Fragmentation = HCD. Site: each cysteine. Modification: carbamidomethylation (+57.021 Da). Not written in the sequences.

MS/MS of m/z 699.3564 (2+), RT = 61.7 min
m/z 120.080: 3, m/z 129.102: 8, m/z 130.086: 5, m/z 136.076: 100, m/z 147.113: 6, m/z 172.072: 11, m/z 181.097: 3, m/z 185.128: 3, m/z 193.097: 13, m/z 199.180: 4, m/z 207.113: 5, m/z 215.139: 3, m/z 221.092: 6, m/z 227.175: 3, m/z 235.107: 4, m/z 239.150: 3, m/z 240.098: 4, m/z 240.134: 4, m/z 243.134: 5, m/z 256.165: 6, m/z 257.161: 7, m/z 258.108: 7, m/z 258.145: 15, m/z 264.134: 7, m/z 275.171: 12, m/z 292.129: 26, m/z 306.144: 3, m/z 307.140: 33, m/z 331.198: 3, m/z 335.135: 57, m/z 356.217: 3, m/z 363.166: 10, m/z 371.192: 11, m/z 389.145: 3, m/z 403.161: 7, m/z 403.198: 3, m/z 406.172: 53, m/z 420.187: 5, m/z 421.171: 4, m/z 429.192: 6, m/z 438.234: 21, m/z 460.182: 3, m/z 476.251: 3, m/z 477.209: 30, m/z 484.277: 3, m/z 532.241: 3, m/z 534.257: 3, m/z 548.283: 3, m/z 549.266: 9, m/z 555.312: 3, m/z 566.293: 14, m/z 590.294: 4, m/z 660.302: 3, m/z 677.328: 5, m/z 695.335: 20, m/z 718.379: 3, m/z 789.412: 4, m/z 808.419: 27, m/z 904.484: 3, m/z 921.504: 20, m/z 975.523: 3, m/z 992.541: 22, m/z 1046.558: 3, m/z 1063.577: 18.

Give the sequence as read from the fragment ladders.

Precursor m/z 699.3564, charge 2+, neutral mass 1396.698 Da.

y series, C-terminal end first, starting from the mass of water plus a proton (19.018):
y1 147.113: +128.095 = K
y2 275.171: +128.058 = Q
y3 438.234: +163.063 = Y
y4 566.293: +128.059 = Q
y5 695.335: +129.042 = E
y6 808.419: +113.084 = L/I
y7 921.504: +113.085 = L/I
y8 992.541: +71.037 = A
y9 1063.577: +71.036 = A
Last y ion to whole peptide (MH+): 334.13 = a stretch of undetermined residues

Stepping through the b ions from the N-terminus, beginning from a proton (1.007):
b2 172.072: +171.065 = tentatively G + N, order unknown
b3 335.135: +163.063 = Y
b4 406.172: +71.037 = A
b5 477.209: +71.037 = A
b6 590.294: +113.085 = L/I

Sequence with mass gaps: <gap 171.065>YAALLEQYQK. L = Leu or Ile.

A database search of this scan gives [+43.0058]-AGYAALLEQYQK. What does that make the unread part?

171.065 Da is [+43.0058]-AG, whose residues add up to 171.064.
The whole peptide comes to 1396.699 Da, against 1396.698 measured.

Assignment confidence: 99%
Peak annotations: y1-H2O 129.102, y1-NH3 130.086, Y immonium 136.076, y1 147.113, b2 172.072, AL internal 185.128, GY-CO internal 193.097, LL-CO internal 199.180, YA-CO internal 207.113, LE-CO internal 215.139, GY internal 221.092, LL internal 227.175, YA internal 235.107, EQ-H2O internal 240.098, LE internal 243.134, AAL internal 256.165, y2-H2O 257.161, EQ internal 258.108, y2-NH3 258.145, QY-CO internal 264.134, y2 275.171, QY internal 292.129, YAA internal 306.144, a3 307.140, b3 335.135, LLE internal 356.217, GYAA internal 363.166, LEQ internal 371.192, EQY-H2O internal 403.161, b4 406.172, QYQ internal 420.187, EQY internal 421.171, y3 438.234, b5 477.209, LLEQ internal 484.277, LEQY internal 534.257, y4-H2O 548.283, y4-NH3 549.266, y4 566.293, b6 590.294, y5-H2O 677.328, y5 695.335, y6 808.419, y7-NH3 904.484, y7 921.504, y8-NH3 975.523, y8 992.541, y9-NH3 1046.558, y9 1063.577